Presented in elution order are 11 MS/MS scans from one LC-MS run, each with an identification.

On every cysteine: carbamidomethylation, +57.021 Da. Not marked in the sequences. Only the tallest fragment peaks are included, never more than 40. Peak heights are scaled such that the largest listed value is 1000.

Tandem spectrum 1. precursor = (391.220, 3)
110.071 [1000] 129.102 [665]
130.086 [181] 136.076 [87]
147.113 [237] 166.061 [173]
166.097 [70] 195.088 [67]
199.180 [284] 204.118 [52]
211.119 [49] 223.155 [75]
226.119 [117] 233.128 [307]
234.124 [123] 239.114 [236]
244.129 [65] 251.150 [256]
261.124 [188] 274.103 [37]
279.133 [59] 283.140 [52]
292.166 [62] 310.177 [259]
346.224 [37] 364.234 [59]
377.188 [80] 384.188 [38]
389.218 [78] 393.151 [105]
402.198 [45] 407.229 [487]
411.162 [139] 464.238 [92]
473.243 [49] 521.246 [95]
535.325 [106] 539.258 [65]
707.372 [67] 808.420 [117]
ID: LIHTGDKPYK (confidence 99%)
Measured neutral mass: 1170.638 Da | Residues whose order the peaks leave open: G5-D6
Explained peaks:
147.113,y1 +K
310.177,y2 +Y
407.229,y3 +P
204.118,y3++
535.325,y4 +K
707.372,y6 +GD
808.420,y7 +T
473.243,y8++ +H
364.234,b3 +LIH
129.102,y1-H2O
130.086,y1-NH3
292.166,y2-H2O
389.218,y3-H2O
464.238,y8-H2O++
346.224,b3-H2O
199.180,a2
211.119,int. HT-CO
223.155,int. IH-CO
233.128,int. PY-CO
239.114,int. HT
244.129,int. DK
251.150,int. IH
261.124,int. PY
274.103,int. TGD
402.198,int. TGDK
411.162,int. HTGD
110.071,imm(H)
136.076,imm(Y)

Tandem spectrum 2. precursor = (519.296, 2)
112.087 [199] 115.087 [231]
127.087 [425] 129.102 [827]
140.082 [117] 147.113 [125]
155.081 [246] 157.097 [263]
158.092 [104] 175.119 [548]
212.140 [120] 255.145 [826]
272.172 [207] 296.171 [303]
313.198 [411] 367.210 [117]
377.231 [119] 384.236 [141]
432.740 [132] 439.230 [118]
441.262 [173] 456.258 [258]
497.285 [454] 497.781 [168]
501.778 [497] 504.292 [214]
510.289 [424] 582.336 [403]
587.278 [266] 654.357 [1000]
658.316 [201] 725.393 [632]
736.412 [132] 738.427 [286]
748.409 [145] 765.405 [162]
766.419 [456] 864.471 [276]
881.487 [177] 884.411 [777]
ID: GVRAPTPSPR (confidence 99%)
Measured neutral mass: 1036.577 Da | Residues whose order the peaks leave open: G1-V2, P5-T6, P7-S8
Explained peaks:
175.119,y1 +R
272.172,y2 +P
456.258,y4 +PS
654.357,y6 +PT
725.393,y7 +A
881.487,y8 +R
157.097,b2 +GV
313.198,b3 +R
384.236,b4 +A
582.336,b6 +PT
766.419,b8 +PS
158.092,y1-NH3
255.145,y2-NH3
439.230,y4-NH3
864.471,y8-NH3
432.740,y8-NH3++
296.171,b3-NH3
367.210,b4-NH3
748.409,b8-H2O
129.102,a2
738.427,a8
510.289,precursor-H2O++
112.087,imm(R-NH3)

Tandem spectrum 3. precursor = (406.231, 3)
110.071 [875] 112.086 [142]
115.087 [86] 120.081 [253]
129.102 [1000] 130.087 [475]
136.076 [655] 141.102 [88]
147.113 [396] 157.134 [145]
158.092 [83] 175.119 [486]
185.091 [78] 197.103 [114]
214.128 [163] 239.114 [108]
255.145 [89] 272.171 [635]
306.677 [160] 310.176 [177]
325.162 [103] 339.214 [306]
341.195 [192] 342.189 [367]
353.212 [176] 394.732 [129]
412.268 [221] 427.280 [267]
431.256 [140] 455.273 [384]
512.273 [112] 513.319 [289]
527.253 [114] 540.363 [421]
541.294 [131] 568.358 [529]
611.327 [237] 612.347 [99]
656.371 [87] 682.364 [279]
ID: GRQLLHTTYK (confidence 99%)
Measured neutral mass: 1215.671 Da | Residues whose order the peaks leave open: G1-R2
Explained peaks:
147.113,y1 +K
310.176,y2 +Y
512.273,y4 +TT
214.128,b2 +GR
342.189,b3 +Q
455.273,b4 +L
568.358,b5 +L
353.212,b6++ +H
129.102,y1-H2O
130.087,y1-NH3
197.103,b2-NH3
394.732,b7-H2O++
427.280,a4
540.363,a5
239.114,int. HT
110.071,imm(H)
112.086,imm(R-NH3)
136.076,imm(Y)

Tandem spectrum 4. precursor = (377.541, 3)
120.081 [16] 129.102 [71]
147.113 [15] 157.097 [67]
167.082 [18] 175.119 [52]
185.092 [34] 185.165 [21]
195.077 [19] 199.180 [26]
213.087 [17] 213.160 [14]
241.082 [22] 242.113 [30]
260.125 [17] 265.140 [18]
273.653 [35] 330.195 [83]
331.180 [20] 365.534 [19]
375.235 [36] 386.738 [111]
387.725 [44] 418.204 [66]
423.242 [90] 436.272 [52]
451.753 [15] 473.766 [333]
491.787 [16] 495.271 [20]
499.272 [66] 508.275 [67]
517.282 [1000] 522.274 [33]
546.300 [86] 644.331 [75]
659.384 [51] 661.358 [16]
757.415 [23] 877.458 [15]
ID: PSTAIGLCRR (confidence 99%)
Measured neutral mass: 1129.601 Da | Residues whose order the peaks leave open: G6-R9
Explained peaks:
175.119,y1 +R
661.358,y5
331.180,y5++
387.725,y6++ +I
423.242,y7++ +A
473.766,y8++ +T
517.282,y9++ +S
185.092,b2 +PS
644.331,y5-NH3
757.415,y6-NH3
508.275,y9-H2O++
167.082,b2-H2O
157.097,a2
242.113,int. STA-H2O
260.125,int. STA

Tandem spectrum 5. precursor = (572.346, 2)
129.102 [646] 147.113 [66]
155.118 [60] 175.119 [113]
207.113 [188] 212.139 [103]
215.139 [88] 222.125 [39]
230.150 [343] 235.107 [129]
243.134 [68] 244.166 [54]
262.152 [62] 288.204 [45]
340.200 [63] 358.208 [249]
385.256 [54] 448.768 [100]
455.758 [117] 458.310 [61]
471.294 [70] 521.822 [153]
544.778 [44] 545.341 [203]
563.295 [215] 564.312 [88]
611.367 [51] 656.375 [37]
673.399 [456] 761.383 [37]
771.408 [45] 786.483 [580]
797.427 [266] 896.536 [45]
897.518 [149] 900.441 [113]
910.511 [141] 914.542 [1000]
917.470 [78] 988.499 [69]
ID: TKQIQSGILR (confidence 99%)
Measured neutral mass: 1142.677 Da | Residues whose order the peaks leave open: G7-I8
Explained peaks:
175.119,y1 +R
288.204,y2 +L
458.310,y4 +GI
545.341,y5 +S
673.399,y6 +Q
786.483,y7 +I
914.542,y8 +Q
521.822,y9++ +K
230.150,b2 +TK
358.208,b3 +Q
471.294,b4 +I
656.375,y6-NH3
896.536,y8-H2O
897.518,y8-NH3
448.768,y8-H2O++
212.139,b2-H2O
340.200,b3-H2O

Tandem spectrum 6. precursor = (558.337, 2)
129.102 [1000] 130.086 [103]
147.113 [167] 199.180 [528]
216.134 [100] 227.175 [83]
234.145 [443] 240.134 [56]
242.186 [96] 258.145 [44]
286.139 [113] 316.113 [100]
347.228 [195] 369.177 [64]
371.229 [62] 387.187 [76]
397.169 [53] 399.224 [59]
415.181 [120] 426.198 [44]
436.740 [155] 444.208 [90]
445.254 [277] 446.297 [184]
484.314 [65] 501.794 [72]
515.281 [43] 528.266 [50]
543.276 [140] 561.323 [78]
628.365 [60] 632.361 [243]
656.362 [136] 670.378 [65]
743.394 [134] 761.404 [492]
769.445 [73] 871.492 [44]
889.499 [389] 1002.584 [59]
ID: LLKEADVLSK (confidence 99%)
Measured neutral mass: 1114.659 Da | Residues whose order the peaks leave open: none
Explained peaks:
147.113,y1 +K
234.145,y2 +S
347.228,y3 +L
446.297,y4 +V
561.323,y5 +D
632.361,y6 +A
761.404,y7 +E
889.499,y8 +K
445.254,y8++
1002.584,y9 +L
501.794,y9++
227.175,b2 +LL
484.314,b4 +KE
670.378,b6 +AD
769.445,b7 +V
129.102,y1-H2O
130.086,y1-NH3
216.134,y2-H2O
743.394,y7-H2O
871.492,y8-H2O
436.740,y8-NH3++
199.180,a2
240.134,int. KE-H2O
242.186,int. LK
258.145,int. KE
286.139,int. ADV
316.113,int. EAD
371.229,int. LKE
399.224,int. ADVL
415.181,int. EADV
444.208,int. KEAD

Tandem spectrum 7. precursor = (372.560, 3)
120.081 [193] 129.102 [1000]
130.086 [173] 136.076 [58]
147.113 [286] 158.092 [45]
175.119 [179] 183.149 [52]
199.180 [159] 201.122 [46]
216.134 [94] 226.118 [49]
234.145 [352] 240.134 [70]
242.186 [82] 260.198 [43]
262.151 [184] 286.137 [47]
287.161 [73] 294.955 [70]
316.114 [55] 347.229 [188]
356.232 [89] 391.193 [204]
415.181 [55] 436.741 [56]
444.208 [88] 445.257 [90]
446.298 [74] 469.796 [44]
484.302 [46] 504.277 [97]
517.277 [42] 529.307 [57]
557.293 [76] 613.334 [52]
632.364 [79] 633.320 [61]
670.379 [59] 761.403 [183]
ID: LLKEADVLSK (confidence 99%)
Measured neutral mass: 1114.658 Da | Residues whose order the peaks leave open: A5-D6
Explained peaks:
147.113,y1 +K
234.145,y2 +S
347.229,y3 +L
446.298,y4 +V
632.364,y6 +AD
761.403,y7 +E
445.257,y8++ +K
670.379,b6
129.102,y1-H2O
130.086,y1-NH3
216.134,y2-H2O
436.741,y8-NH3++
199.180,a2
316.114,int. EAD
415.181,int. EADV
444.208,int. KEAD

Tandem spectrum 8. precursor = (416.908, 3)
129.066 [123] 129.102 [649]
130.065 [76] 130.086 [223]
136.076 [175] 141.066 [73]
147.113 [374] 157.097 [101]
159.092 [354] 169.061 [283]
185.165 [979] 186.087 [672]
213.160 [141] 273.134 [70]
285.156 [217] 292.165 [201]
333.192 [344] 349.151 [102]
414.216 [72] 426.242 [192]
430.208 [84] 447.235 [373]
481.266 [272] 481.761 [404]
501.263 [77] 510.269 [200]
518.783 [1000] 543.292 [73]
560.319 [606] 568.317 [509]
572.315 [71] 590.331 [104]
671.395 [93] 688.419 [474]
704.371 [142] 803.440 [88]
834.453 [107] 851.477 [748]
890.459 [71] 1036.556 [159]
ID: IVGQYKLNWK (confidence 99%)
Measured neutral mass: 1247.702 Da | Residues whose order the peaks leave open: G3-Q4
Explained peaks:
147.113,y1 +K
333.192,y2 +W
447.235,y3 +N
560.319,y4 +L
688.419,y5 +K
851.477,y6 +Y
426.242,y6++
1036.556,y8 +GQ
518.783,y8++
568.317,y9++ +V
213.160,b2 +IV
129.102,y1-H2O
130.086,y1-NH3
430.208,y3-NH3
834.453,y6-NH3
481.761,y7-NH3++
510.269,y8-NH3++
543.292,b5-H2O
185.165,a2
157.097,int. VG
186.087,int. GQ
285.156,int. VGQ
292.165,int. YK
349.151,int. GQY
414.216,int. LNW
136.076,imm(Y)
159.092,imm(W)

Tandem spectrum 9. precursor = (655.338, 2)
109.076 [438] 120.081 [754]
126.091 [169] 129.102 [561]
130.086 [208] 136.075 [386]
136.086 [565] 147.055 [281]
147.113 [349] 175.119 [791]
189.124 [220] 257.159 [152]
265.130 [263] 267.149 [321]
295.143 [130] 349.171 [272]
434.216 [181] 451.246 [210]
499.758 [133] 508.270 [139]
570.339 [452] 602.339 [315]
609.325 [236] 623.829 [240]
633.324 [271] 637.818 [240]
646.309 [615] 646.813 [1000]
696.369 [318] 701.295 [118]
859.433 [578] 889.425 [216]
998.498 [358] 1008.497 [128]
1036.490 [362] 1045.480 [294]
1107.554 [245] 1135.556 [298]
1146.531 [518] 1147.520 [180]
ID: FFRYSSTFVR (confidence 99%)
Measured neutral mass: 1308.661 Da | Residues whose order the peaks leave open: S5-T7
Explained peaks:
175.119,y1 +R
696.369,y6
859.433,y7 +Y
508.270,y8++ +R
295.143,b2 +FF
451.246,b3 +R
889.425,b7
1036.490,b8 +F
1135.556,b9 +V
257.159,y2-NH3
998.498,y8-NH3
499.758,y8-NH3++
434.216,b3-NH3
267.149,a2
1008.497,a8
120.081,imm(F)
136.075,imm(Y)

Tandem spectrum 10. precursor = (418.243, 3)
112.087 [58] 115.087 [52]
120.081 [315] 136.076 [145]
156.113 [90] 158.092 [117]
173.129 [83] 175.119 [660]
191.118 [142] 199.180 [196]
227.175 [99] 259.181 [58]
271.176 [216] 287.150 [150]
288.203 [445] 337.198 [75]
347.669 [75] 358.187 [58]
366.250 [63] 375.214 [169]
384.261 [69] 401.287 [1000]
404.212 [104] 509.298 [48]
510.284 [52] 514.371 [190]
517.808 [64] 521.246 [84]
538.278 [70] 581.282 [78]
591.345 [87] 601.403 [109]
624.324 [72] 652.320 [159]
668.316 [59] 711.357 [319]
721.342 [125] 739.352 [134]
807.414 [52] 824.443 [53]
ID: AFRYNSLLLR (confidence 99%)
Measured neutral mass: 1251.707 Da | Residues whose order the peaks leave open: none
Explained peaks:
175.119,y1 +R
288.203,y2 +L
401.287,y3 +L
514.371,y4 +L
601.403,y5 +S
517.808,y8++ +RYN
591.345,y9++ +F
375.214,b3 +AFR
538.278,b4 +Y
652.320,b5 +N
739.352,b6 +S
158.092,y1-NH3
271.176,y2-NH3
384.261,y3-NH3
509.298,y8-NH3++
358.187,b3-NH3
521.246,b4-NH3
721.342,b6-H2O
191.118,a2
510.284,a4
624.324,a5
711.357,a6
199.180,int. LL-CO
227.175,int. LL
581.282,int. FRYN
112.087,imm(R-NH3)
120.081,imm(F)
136.076,imm(Y)

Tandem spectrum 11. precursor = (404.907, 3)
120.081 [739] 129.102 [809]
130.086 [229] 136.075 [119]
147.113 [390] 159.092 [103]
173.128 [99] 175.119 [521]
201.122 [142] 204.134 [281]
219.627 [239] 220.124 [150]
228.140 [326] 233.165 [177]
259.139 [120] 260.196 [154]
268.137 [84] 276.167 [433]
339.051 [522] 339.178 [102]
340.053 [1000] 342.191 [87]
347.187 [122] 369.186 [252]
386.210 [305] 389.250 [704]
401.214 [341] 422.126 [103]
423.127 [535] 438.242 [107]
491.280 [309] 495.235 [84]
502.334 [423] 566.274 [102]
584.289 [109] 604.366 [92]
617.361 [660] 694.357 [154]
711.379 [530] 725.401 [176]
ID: QRTPLDILTR (confidence 99%)
Measured neutral mass: 1211.699 Da | Residues whose order the peaks leave open: Q1-T3, P4-L5
Explained peaks:
175.119,y1 +R
276.167,y2 +T
389.250,y3 +L
502.334,y4 +I
617.361,y5 +D
386.210,b3 +QRT
711.379,b6 +PLD
259.139,y2-NH3
268.137,b2-NH3
369.186,b3-NH3
694.357,b6-NH3
347.187,b6-H2O++

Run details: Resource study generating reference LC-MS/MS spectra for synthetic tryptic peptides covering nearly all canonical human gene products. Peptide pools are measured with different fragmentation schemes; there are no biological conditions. Sample details: run type: standard. Fragmentation: HCD. No biological sample was used; the peptides were synthesised.